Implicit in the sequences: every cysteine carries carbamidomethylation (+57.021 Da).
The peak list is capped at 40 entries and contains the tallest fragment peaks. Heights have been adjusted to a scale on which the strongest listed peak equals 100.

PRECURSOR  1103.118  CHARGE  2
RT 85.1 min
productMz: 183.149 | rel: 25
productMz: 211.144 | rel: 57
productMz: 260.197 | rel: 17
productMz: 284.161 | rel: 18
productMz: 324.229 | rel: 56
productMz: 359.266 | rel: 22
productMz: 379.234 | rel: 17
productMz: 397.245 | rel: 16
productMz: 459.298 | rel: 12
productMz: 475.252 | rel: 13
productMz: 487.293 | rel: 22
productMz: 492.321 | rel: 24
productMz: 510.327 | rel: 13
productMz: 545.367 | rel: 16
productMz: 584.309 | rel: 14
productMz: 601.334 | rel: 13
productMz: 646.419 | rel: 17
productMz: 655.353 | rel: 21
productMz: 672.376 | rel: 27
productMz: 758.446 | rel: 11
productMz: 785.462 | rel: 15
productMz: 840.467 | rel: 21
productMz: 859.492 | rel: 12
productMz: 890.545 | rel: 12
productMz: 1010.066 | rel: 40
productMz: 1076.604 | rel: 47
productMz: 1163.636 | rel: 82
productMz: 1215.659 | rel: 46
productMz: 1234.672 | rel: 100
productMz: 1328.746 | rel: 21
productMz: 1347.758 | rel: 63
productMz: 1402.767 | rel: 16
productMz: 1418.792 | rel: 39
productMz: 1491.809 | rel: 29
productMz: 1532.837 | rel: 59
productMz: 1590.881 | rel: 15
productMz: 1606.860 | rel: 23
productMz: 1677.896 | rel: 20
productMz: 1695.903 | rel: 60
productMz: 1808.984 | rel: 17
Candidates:
1. SVPLLYNALASGEMLTSVVLK - 99%
Mods: none
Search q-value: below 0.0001
Protein's organism: Photorhabdus laumondii
Precursor neutral mass: 2204.221 Da
Fragment annotation:
productMz: 183.149 | rel: 25 | ann: int PL-CO
productMz: 211.144 | rel: 57 | ann: int PL
productMz: 260.197 | rel: 17 | ann: y2+
productMz: 284.161 | rel: 18 | ann: b3+
productMz: 324.229 | rel: 56 | ann: int PLL
productMz: 359.266 | rel: 22 | ann: y3+
productMz: 379.234 | rel: 17 | ann: b4-H2O+
productMz: 397.245 | rel: 16 | ann: b4+
productMz: 459.298 | rel: 12 | ann: ?
productMz: 475.252 | rel: 13 | ann: ?
productMz: 487.293 | rel: 22 | ann: int PLLY
productMz: 492.321 | rel: 24 | ann: b5-H2O+
productMz: 510.327 | rel: 13 | ann: b5+
productMz: 545.367 | rel: 16 | ann: y5+
productMz: 584.309 | rel: 14 | ann: ?
productMz: 601.334 | rel: 13 | ann: int PLLYN
productMz: 646.419 | rel: 17 | ann: y6+
productMz: 655.353 | rel: 21 | ann: ?
productMz: 672.376 | rel: 27 | ann: int PLLYNA
productMz: 758.446 | rel: 11 | ann: ?
productMz: 785.462 | rel: 15 | ann: ?
productMz: 840.467 | rel: 21 | ann: b8-H2O+
productMz: 859.492 | rel: 12 | ann: ?
productMz: 890.545 | rel: 12 | ann: y8+
productMz: 1010.066 | rel: 40 | ann: y19++
productMz: 1076.604 | rel: 47 | ann: y10+
productMz: 1163.636 | rel: 82 | ann: y11+
productMz: 1215.659 | rel: 46 | ann: ?
productMz: 1234.672 | rel: 100 | ann: y12+
productMz: 1328.746 | rel: 21 | ann: ?
productMz: 1347.758 | rel: 63 | ann: y13+
productMz: 1402.767 | rel: 16 | ann: ?
productMz: 1418.792 | rel: 39 | ann: y14+
productMz: 1491.809 | rel: 29 | ann: ?
productMz: 1532.837 | rel: 59 | ann: y15+
productMz: 1590.881 | rel: 15 | ann: ?
productMz: 1606.860 | rel: 23 | ann: ?
productMz: 1677.896 | rel: 20 | ann: y16-H2O+
productMz: 1695.903 | rel: 60 | ann: y16+
productMz: 1808.984 | rel: 17 | ann: y17+
Probably mixed in: LDESGIVYIGAEVTGGDILVGK/2 at m/z 1103.09, with 758.446 y8+, 859.492 y9+, 1215.659 y13+, 1328.746 y14+, 1491.809 y15+, 1590.881 y16+

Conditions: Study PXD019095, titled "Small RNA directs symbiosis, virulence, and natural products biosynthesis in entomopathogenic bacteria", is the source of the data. Sample source (organism): Photorhabdus laumondii. The peptides come from proteins digested with trypsin. Instrument of acquisition: Q Exactive.